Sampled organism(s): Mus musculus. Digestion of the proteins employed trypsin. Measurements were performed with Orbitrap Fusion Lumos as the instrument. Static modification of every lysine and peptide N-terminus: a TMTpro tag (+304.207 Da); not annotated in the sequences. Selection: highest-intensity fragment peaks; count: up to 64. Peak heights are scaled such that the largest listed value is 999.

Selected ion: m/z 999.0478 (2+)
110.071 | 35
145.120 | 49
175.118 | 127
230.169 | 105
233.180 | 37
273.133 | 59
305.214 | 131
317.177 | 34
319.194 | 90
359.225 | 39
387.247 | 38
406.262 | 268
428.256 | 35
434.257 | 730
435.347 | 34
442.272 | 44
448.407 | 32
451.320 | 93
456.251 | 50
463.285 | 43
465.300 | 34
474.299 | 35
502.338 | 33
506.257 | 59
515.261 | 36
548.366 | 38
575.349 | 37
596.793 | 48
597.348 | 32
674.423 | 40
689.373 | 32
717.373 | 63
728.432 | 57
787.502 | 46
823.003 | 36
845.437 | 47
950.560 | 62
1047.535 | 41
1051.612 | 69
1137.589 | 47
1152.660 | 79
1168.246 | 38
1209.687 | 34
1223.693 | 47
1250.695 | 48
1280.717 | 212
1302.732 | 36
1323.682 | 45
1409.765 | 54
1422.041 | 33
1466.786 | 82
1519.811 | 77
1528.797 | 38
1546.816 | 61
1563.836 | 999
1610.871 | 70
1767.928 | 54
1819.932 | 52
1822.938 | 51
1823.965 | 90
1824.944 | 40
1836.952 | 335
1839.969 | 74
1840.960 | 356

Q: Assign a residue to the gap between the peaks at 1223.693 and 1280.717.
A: The gap amounts to 57.024; the matching residue is glycine (G) at residue mass 57.021.

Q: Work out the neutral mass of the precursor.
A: It comes to 1996.081 Da, via (m/z − 1.00728) × 2.

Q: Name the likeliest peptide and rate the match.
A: EPGEGATTYLVTSVLR
Conf.: secure, 99%

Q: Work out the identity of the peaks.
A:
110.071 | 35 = none
145.120 | 49 = none
175.118 | 127 = y1+
230.169 | 105 = none
233.180 | 37 = none
273.133 | 59 = none
305.214 | 131 = whole tag
317.177 | 34 = none
319.194 | 90 = none
359.225 | 39 = none
387.247 | 38 = none
406.262 | 268 = a1+
428.256 | 35 = none
434.257 | 730 = b1+
435.347 | 34 = none
442.272 | 44 = none
448.407 | 32 = none
451.320 | 93 = none
456.251 | 50 = none
463.285 | 43 = none
465.300 | 34 = none
474.299 | 35 = y4+
502.338 | 33 = none
506.257 | 59 = none
515.261 | 36 = none
548.366 | 38 = none
575.349 | 37 = y5+
596.793 | 48 = none
597.348 | 32 = none
674.423 | 40 = y6+
689.373 | 32 = a4+
717.373 | 63 = b4+
728.432 | 57 = none
787.502 | 46 = y7+
823.003 | 36 = none
845.437 | 47 = b6+
950.560 | 62 = y8+
1047.535 | 41 = b8+
1051.612 | 69 = y9+
1137.589 | 47 = none
1152.660 | 79 = y10+
1168.246 | 38 = none
1209.687 | 34 = none
1223.693 | 47 = y11+
1250.695 | 48 = none
1280.717 | 212 = y12+
1302.732 | 36 = none
1323.682 | 45 = b10+
1409.765 | 54 = y13+
1422.041 | 33 = none
1466.786 | 82 = y14+
1519.811 | 77 = none
1528.797 | 38 = none
1546.816 | 61 = y15-NH3+
1563.836 | 999 = y15+
1610.871 | 70 = none
1767.928 | 54 = none
1819.932 | 52 = none
1822.938 | 51 = none
1823.965 | 90 = none
1824.944 | 40 = none
1836.952 | 335 = none
1839.969 | 74 = none
1840.960 | 356 = none